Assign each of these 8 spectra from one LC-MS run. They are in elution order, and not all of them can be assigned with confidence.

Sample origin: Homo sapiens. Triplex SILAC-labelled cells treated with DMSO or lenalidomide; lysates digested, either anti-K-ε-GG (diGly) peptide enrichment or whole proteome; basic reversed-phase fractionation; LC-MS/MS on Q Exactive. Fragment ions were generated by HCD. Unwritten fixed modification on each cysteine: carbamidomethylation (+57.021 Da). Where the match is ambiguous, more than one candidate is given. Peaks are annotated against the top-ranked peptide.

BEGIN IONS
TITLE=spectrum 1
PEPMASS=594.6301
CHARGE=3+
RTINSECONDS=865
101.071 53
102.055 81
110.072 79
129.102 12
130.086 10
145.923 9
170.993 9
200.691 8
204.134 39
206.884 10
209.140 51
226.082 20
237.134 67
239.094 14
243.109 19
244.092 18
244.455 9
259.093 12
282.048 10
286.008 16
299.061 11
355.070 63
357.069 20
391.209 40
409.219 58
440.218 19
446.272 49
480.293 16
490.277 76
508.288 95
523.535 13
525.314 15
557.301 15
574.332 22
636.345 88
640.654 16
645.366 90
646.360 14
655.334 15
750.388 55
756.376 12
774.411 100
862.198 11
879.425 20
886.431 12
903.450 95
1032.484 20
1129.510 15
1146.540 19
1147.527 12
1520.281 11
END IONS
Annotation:
* 101.071 = immonium Q
* 102.055 = immonium E
* 110.072 = immonium H
* 209.140 = a2
* 226.082 = internal NE-18
* 237.134 = b2
* 243.109 = internal QN
* 244.092 = internal NE
* 259.093 = internal EE
* 391.209 = b4-18
* 409.219 = b4
* 440.218 = b8^2+
* 446.272 = y4
* 480.293 = a5
* 490.277 = b5-18
* 508.288 = b5
* 557.301 = y5-17
* 574.332 = y5
* 636.345 = b6
* 645.366 = y6
* 750.388 = b7
* 774.411 = y7
* 879.425 = b8
* 886.431 = y8-17
* 903.450 = y8
* 1032.484 = y9
* 1129.510 = y10-17
* 1146.540 = y10
ID: HVATVQNEEEAQKGKN
Confidence in the match: 99%

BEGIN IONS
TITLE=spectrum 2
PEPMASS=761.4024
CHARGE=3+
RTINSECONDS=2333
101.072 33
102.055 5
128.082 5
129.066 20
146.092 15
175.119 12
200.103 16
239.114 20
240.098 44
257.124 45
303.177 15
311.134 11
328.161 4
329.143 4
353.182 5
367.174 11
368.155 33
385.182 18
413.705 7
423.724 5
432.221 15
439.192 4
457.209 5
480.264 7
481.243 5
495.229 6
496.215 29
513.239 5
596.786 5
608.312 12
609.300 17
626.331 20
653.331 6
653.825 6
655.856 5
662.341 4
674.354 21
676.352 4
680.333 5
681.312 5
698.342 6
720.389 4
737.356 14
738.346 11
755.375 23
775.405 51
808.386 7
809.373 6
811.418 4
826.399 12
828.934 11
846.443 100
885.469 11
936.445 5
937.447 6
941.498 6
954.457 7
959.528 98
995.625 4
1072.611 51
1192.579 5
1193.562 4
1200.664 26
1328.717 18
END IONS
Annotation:
* 101.072 = a1
* 102.055 = immonium E
* 200.103 = internal AQ
* 239.114 = b2-18
* 240.098 = b2-17
* 257.124 = b2
* 311.134 = internal EAQ-18
* 328.161 = internal AQQ
* 329.143 = internal EAQ
* 367.174 = b3-18
* 368.155 = b3-17
* 385.182 = b3
* 495.229 = b4-18
* 496.215 = b4-17
* 513.239 = b4
* 608.312 = b5-18
* 609.300 = b5-17
* 626.331 = b5
* 720.389 = y12-17^2+
* 737.356 = b6-18
* 738.346 = b6-17
* 755.375 = b6
* 808.386 = b7-18
* 809.373 = b7-17
* 826.399 = b7
* 828.934 = y14^2+
* 936.445 = b8-18
* 937.447 = b8-17
* 954.457 = b8
* 1192.579 = b10-18
* 1193.562 = b10-17
ID: QQQQIEAQQQLLATKEQ[Deamidated]RL
Confidence in the match: 35%
Alternative assignments: QQQQIEAQQQLLATKEQR[Deamidated]L (confidence 15%); QQQQIEAQQQ[Deamidated]LLATKEQRL (confidence 15%); QQQQIEAQQ[Deamidated]QLLATKEQRL (confidence 10%)
The peaks do not settle the modification site.

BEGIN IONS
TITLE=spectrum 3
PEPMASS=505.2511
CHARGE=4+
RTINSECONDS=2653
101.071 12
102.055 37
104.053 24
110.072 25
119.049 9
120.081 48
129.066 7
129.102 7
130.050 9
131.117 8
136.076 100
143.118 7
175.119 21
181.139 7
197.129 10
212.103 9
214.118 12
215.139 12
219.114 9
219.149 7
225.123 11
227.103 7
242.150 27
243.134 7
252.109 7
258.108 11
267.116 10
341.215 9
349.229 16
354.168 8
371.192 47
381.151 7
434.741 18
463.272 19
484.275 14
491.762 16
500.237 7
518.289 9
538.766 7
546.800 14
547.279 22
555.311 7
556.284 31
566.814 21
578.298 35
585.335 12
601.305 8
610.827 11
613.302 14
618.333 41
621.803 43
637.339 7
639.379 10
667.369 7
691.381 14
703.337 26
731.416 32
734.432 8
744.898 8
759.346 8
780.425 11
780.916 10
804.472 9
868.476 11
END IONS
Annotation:
* 101.071 = immonium Q
* 102.055 = immonium E
* 104.053 = immonium M
* 110.072 = immonium H
* 136.076 = immonium Y
* 225.123 = b2-17
* 242.150 = b2
* 354.168 = b3-17
* 371.192 = b3
* 484.275 = b4
* 500.237 = internal QEIE
* 613.302 = y10-17^2+
* 703.337 = y11^2+
* 759.346 = b6-17
ID: IQEIEYMEN[Deamidated]HINSKRL
Confidence in the match: 25%
Alternative assignments: IQEIEYMENHIN[Deamidated]SKRL (confidence 15%)
The peaks do not settle the modification site.

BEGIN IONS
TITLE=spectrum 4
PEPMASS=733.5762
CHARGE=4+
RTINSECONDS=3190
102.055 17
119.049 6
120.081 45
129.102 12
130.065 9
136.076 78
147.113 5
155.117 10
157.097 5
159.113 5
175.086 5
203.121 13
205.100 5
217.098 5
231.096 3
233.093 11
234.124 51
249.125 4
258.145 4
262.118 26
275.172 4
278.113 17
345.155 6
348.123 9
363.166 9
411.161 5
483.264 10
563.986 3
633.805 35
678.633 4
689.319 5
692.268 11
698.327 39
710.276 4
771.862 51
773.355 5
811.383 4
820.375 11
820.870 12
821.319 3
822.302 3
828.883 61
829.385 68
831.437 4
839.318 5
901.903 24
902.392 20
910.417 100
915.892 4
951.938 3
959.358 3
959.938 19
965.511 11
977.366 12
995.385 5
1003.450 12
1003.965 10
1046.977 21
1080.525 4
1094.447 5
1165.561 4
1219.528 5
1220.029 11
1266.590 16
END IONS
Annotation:
* 120.081 = immonium F
* 136.076 = immonium Y
* 205.100 = internal TM-28
* 231.096 = internal TE
* 233.093 = internal TM
* 234.124 = a2
* 262.118 = b2
* 345.155 = b3-18
* 363.166 = b3
* 483.264 = y7^2+
* 633.805 = y10^2+
* 689.319 = y11-18^2+
* 692.268 = b6-18
* 698.327 = y11^2+
* 710.276 = b6
* 771.862 = y12^2+
* 820.375 = y13-17^2+
* 820.870 = y13-17^2+ M+1
* 821.319 = b7-18
* 822.302 = b7-17
* 828.883 = y13^2+
* 829.385 = y13^2+ M+1
* 839.318 = b7
* 901.903 = y14-17^2+
* 910.417 = y14^2+
* 959.938 = y15^2+
* 965.511 = y7
* 995.385 = b9-18
* 1003.450 = y16^2+
* 1046.977 = y17^2+
* 1094.447 = b10-18
* 1219.528 = y20^2+
* 1220.029 = y20^2+ M+1
ID: NFTMDTESSVYNFEGEDYREKQ[Deamidated]KI
Confidence in the match: 90%

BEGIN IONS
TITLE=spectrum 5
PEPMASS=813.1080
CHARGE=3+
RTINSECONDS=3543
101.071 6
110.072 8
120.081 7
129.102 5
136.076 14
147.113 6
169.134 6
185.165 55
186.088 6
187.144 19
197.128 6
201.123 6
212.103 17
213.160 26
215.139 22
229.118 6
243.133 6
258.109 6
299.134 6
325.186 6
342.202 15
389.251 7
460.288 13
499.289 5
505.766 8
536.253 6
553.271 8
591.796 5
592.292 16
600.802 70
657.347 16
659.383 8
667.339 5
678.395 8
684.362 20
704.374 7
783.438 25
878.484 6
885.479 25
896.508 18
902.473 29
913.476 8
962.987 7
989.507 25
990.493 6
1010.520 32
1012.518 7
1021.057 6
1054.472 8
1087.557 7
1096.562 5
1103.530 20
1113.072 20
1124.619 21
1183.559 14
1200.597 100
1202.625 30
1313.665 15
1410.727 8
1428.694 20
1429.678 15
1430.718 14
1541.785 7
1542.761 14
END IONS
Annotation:
* 101.071 = immonium Q
* 185.165 = a2
* 213.160 = b2
* 325.186 = internal LPN
* 591.796 = y12-18^2+
* 592.292 = y12-17^2+
* 600.802 = y12^2+
* 657.347 = y13^2+
* 667.339 = b8-17
* 684.362 = b8
* 783.438 = b9
* 878.484 = b10-18
* 885.479 = y9-17
* 896.508 = b10
* 902.473 = y9
* 989.507 = y10
* 1113.072 = y23^2+
* 1124.619 = b12
* 1183.559 = y12-17
* 1200.597 = y12
* 1313.665 = y13
* 1410.727 = y14-18
* 1428.694 = y14
* 1541.785 = y15
ID: LVGQGASAVLLDLPNSGGEAQ[Deamidated]AKKL
Confidence in the match: 90%

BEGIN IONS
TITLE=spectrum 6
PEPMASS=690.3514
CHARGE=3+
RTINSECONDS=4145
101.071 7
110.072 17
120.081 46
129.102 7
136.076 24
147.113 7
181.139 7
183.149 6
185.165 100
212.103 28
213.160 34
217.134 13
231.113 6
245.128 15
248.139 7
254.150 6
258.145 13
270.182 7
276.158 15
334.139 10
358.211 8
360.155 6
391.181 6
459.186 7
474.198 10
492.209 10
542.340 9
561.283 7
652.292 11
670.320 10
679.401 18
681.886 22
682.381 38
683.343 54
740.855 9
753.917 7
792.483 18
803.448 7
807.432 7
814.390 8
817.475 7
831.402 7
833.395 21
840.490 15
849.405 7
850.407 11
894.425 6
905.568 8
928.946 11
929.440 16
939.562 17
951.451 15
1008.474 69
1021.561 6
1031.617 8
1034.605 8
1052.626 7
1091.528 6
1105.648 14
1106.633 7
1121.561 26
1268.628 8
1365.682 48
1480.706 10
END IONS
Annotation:
* 120.081 = immonium F
* 185.165 = a2
* 213.160 = b2
* 561.283 = y10^2+
* 683.343 = y12^2+
* 740.855 = y13^2+
* 814.390 = y14^2+
* 928.946 = y17^2+
* 929.440 = y17^2+ M+1
* 951.451 = y8
* 1008.474 = y9
* 1121.561 = y10
* 1268.628 = y11
* 1365.682 = y12
* 1480.706 = y13
ID: VLGTAFDPFLGGKN[Deamidated]FDEKL
Confidence in the match: 90%

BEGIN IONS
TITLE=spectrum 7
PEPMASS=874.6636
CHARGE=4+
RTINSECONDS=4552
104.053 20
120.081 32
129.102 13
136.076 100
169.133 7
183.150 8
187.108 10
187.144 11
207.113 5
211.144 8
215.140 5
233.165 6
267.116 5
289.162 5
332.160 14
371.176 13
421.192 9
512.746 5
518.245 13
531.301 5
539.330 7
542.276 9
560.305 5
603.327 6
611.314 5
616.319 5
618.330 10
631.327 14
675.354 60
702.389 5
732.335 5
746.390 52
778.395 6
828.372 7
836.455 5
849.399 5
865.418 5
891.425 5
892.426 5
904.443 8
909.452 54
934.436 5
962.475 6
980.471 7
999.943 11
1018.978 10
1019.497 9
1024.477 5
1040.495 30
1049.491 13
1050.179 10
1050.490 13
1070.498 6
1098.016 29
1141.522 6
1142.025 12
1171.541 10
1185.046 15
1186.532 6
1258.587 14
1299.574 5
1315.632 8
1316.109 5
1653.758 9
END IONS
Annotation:
* 104.053 = immonium M
* 120.081 = immonium F
* 136.076 = immonium Y
* 187.108 = b2
* 332.160 = b3-18
* 560.305 = b5
* 631.327 = internal PLCFI
* 732.335 = y19^3+
* 849.399 = b7-18
* 891.425 = y15^2+
* 962.475 = b8-18
* 980.471 = b8
* 999.943 = y17^2+
* 1040.495 = y18-18^2+
* 1049.491 = y18^2+
* 1098.016 = y19^2+
* 1141.522 = y20^2+
* 1142.025 = y20^2+ M+1
* 1171.541 = y10
* 1185.046 = y21^2+
* 1258.587 = y22^2+
* 1653.758 = y14
ID: VSYPLCFIFSSPVGCKPEQQMMYAGSKN[Deamidated]RL
Confidence in the match: 90%

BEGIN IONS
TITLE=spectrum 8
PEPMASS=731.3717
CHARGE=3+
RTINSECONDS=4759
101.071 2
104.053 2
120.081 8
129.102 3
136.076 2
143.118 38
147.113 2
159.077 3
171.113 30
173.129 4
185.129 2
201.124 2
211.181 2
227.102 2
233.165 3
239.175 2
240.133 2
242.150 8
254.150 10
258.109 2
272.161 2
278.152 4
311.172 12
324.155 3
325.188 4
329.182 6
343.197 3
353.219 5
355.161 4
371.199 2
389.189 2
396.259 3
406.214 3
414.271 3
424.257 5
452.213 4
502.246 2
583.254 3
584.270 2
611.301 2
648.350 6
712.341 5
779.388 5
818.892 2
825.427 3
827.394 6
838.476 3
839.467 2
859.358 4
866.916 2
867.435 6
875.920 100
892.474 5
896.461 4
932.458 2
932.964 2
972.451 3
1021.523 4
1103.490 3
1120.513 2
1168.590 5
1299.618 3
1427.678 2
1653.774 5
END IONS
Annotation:
* 104.053 = immonium M
* 120.081 = immonium F
* 143.118 = a2
* 171.113 = b2
* 242.150 = b3
* 311.172 = b4-18
* 329.182 = b4
* 424.257 = b5-18
* 818.892 = y13-17^2+
* 827.394 = y13^2+
* 866.916 = y14-18^2+
* 875.920 = y14^2+
* 892.474 = y7
* 932.458 = y15^2+
* 932.964 = y15^2+ M+1
* 1021.523 = y8
* 1168.590 = y9
* 1299.618 = y10
* 1427.678 = y11
* 1653.774 = y13
ID: AVASLPPEQMFELMKQ[Deamidated]MKL
Confidence in the match: 90%